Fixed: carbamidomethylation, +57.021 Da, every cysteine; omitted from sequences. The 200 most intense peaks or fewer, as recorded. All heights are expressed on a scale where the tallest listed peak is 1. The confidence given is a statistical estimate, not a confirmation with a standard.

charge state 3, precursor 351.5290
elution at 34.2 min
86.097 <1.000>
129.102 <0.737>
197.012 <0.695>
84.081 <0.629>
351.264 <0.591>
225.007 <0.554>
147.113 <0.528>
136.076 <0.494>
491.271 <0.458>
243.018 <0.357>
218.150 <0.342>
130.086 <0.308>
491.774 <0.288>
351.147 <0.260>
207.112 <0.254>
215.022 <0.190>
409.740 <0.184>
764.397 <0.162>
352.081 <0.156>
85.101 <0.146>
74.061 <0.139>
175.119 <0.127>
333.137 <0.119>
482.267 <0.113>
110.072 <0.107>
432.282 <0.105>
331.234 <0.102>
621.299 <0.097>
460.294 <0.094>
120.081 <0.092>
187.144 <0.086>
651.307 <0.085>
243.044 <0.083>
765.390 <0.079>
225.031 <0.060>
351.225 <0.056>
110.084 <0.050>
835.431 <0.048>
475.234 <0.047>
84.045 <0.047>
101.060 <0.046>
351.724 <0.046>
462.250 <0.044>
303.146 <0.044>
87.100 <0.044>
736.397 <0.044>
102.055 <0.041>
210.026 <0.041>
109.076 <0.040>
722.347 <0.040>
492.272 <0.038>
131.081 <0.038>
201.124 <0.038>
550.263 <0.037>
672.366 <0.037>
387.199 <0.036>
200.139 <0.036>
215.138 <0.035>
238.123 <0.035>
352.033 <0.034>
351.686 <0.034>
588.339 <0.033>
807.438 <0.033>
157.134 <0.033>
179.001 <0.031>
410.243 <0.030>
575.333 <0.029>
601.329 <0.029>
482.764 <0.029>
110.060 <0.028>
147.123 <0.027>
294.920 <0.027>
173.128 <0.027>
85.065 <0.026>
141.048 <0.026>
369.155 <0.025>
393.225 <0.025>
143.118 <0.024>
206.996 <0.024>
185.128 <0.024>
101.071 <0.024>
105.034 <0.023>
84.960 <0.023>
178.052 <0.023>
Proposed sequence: AYRTETLAK
Chance of being right: 99%
Chemical formula: C46H77N13O15; Share of listed intensity explained: 56%; Bond coverage: 6 of 8; Precursor neutral mass: 1051.565 Da; Order not fixed by the main ion series: R3-E5
Ion assignments:
74.061: y1++
84.045: imm(E-H2O)
84.081: imm(K-NH3)
86.097: imm(L/I)
87.100: imm(L/I) isotope
102.055: imm(E)
129.102: y1-H2O
130.086: y1-NH3
136.076: imm(Y)
147.113: y1
157.134: internal-LA-CO
185.128: internal-LA
187.144: internal-TL-CO
200.139: y2-H2O
201.124: y2-NH3
207.112: a2
215.138: internal-TL
218.150: y2
331.234: y3
387.199: internal-RTE
409.740: y7++
410.243: y7++ isotope
432.282: y4
475.234: b4-NH3
482.267: y8-H2O++
491.271: y8++
491.774: y8++ isotope
492.272: y8++ 2nd isotope
550.263: internal-YRTE
621.299: b5
722.347: b6
807.438: a7
835.431: b7

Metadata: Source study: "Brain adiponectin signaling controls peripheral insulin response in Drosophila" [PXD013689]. The sample was obtained from Drosophila melanogaster. Experimental condition: material: whole larvae lysate; extract: anti-Myc immunoprecipitation. Digestion: trypsin. Acquisition was done on Q Exactive.